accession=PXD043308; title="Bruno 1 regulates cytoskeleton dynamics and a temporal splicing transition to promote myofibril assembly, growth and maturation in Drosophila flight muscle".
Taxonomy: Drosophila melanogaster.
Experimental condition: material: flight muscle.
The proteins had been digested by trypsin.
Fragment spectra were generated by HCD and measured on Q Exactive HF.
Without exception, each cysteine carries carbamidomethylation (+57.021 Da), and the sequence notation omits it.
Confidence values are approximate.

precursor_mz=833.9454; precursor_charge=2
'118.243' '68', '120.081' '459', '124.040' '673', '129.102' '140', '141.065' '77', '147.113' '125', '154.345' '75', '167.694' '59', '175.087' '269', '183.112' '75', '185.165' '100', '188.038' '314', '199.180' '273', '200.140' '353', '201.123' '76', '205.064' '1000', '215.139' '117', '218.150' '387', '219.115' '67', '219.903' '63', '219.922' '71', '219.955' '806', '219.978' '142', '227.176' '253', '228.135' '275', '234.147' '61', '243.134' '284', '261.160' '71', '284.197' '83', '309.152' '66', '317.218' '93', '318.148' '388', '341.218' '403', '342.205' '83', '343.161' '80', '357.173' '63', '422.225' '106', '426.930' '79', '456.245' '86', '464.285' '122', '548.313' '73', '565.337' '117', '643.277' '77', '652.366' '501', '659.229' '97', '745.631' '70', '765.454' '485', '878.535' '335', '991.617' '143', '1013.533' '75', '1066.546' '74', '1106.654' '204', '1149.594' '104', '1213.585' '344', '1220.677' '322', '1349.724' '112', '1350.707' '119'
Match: GM[Oxidation]LENDLLLSTFVAK
Confidence: good, 90%
Next best: none in contention
Modifications: oxidation on M2 | Elemental formula: C74H123N17O24S | Monoisotopic mass: 1665.8648 Da | Mass error: +6.9 ppm | Bonds covered: 13 of 14 | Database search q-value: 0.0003 | Precursor neutral mass: 1665.876 Da
Fragment annotation:
- 147.113: y(1)
- 218.150: y(2)
- 317.218: y(3)
- 464.285: y(4)
- 565.337: y(5)
- 652.366: y(6)
- 765.454: y(7)
- 878.535: y(8)
- 991.617: y(9)
- 1106.654: y(10)
- 1220.677: y(11)
- 1349.724: y(12)
- 205.064: b(2)
- 318.148: b(3)
- 129.102: y(1)-H2O
- 200.140: y(2)-H2O
- 201.123: y(2)-NH3
- 548.313: y(5)-NH3
- 141.065: b(2)-CH4SO
- 659.229: b(6)-NH3
- 199.180: internal-LL-CO
- 215.139: internal-LE-CO
- 227.176: internal-LL
- 243.134: internal-LE
- 342.205: internal-DLL
- 343.161: internal-NDL
- 456.245: internal-NDLL
- 120.081: imm F